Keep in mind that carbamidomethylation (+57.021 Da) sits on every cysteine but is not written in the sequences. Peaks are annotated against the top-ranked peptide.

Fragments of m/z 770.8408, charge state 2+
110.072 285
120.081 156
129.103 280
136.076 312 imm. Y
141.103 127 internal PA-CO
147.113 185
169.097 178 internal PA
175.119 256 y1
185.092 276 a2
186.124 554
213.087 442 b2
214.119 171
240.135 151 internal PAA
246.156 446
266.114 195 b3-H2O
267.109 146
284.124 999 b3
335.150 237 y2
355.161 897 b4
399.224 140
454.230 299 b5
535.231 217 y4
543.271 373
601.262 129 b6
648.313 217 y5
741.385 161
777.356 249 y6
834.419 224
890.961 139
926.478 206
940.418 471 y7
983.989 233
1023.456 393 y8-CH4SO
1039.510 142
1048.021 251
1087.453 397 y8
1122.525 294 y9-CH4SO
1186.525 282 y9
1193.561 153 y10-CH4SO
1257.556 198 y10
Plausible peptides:
#1 DPAAVM(+15.99)YELAECR, probability 0.99
Modifications: oxidation on M6 | Monoisotopic mass: 1539.6698 Da | Cleavages seen: 10 of 12 | Protein: Ribulose bisphosphate carboxylase small subunit (rbcS, P24395) | Protein positions: 60-72 | Protein's organism: Ectocarpus siliculosus

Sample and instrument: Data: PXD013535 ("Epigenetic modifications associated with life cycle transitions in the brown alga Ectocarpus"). The biological source of the sample is Ectocarpus siliculosus. The study surveys histone post-translational modifications in the brown alga Ectocarpus by mass spectrometry of gel-purified histones. It combines this census with ChIP-seq and RNA-seq of sporophyte and gametophyte generations to relate histone marks to generation-biased gene expression. The deposited runs are identification runs. The digesting enzyme was trypsin. Fragmentation was carried out by HCD, with Q Exactive HF-X as the instrument.